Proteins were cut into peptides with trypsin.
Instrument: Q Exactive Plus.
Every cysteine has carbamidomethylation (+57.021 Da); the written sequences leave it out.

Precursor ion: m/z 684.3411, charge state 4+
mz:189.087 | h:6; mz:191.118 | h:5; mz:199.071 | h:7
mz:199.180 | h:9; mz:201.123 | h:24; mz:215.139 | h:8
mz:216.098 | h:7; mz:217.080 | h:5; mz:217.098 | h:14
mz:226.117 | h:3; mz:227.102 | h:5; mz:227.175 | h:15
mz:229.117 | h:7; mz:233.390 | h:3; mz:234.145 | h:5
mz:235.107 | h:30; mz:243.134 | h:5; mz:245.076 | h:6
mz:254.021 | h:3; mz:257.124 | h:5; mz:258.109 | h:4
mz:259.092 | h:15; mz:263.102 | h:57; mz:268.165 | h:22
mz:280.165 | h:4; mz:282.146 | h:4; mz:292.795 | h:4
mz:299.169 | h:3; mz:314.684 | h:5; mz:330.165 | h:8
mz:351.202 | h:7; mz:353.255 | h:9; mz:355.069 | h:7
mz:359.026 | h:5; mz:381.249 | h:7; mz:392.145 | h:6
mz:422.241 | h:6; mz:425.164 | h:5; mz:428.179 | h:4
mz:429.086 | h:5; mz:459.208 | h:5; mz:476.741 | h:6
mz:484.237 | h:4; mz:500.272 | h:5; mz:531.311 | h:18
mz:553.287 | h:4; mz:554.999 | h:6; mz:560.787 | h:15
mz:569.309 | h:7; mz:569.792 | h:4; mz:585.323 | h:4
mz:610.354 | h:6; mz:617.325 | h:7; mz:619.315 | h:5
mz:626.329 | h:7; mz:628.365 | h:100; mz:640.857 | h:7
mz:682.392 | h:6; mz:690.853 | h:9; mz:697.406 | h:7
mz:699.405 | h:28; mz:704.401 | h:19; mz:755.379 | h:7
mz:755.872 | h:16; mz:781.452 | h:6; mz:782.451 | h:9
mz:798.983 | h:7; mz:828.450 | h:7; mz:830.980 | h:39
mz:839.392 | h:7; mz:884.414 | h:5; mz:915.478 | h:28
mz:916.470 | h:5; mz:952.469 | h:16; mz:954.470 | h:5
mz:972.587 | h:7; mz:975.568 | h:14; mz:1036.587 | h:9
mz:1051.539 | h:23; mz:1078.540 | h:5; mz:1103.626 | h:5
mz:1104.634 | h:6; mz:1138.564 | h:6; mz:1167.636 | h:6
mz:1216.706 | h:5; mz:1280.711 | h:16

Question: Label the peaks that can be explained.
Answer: y2 at 234.145, y5 at 531.311, y6 at 628.365, y6 2+ at 314.684, y7 at 699.405, y8 at 828.450, y9 at 915.478, y10 at 1078.540, b7 at 839.392, b8 at 952.469, b8 2+ at 476.741, b9 at 1051.539, b10 at 1138.564, b10 2+ at 569.792, b11 2+ at 626.329, b12 2+ at 690.853, b13 2+ at 755.379, y6-H2O at 610.354, b10-H2O 2+ at 560.787, b11-H2O 2+ at 617.325, int PPS at 282.146, int SLE at 330.165, int SLEE at 459.208

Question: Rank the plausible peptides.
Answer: SKHEEIDLVSLEEFYSEAPPSISK
Match probability: 0.99
Further peaks fit a co-eluting peptide: FDEPGLILMGFKPTVM(ox)LK, charge 3, m/z 684.70; its peaks: b2 at 263.102, b3 at 392.145, y6 at 704.401, y9 at 1036.587, y11 at 1280.711